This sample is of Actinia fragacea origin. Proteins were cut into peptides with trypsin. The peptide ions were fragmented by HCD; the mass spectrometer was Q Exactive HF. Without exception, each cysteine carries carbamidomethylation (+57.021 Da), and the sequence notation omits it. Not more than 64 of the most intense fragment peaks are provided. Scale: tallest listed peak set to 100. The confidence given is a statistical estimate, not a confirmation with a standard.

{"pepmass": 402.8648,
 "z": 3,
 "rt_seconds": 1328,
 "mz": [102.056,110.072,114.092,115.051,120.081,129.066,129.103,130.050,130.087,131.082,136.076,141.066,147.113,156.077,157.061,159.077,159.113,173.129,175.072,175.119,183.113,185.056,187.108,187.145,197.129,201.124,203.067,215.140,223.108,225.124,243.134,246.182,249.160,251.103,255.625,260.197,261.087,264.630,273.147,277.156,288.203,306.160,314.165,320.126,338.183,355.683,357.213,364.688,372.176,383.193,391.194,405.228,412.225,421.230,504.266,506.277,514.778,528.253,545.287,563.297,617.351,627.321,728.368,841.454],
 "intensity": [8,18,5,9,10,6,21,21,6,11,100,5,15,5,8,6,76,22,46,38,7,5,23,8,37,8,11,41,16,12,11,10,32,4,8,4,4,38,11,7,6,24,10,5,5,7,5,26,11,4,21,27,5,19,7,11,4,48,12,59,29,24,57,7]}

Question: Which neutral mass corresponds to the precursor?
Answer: Mass (neutral) 1205.573 Da, computed as (m/z − 1.00728) × 3.

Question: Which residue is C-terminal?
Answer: R = arginine.

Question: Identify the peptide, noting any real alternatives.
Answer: DSYITVHTDR, probability 99%

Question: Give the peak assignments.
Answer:
110.072  immonium H
136.076  immonium Y
173.129  internal TV-28
175.072  a(2)
175.119  y(1)
183.113  internal TV-18
185.056  b(2)-18
187.145  internal IT-28
197.129  internal IT-18
201.124  internal TV
203.067  b(2)
215.140  internal IT
223.108  internal SY-28
249.160  internal YI-28
251.103  internal SY
255.625  y(4)-18^2+
264.630  y(4)^2+
277.156  internal YI
314.165  y(5)^2+
338.183  internal TVH
355.683  y(6)-18^2+
364.688  y(6)^2+
391.194  y(3)
412.225  y(7)-18^2+
421.230  y(7)^2+
528.253  y(4)
627.321  y(5)
728.368  y(6)
841.454  y(7)

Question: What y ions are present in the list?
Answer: y1, y3, y4, y5, y6 and y7.

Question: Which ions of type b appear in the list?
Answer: b2.

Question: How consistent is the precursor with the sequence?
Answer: Since the calculated m/z is 402.8632, the error works out to +4.1 ppm.

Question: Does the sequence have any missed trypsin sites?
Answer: Zero missed sites.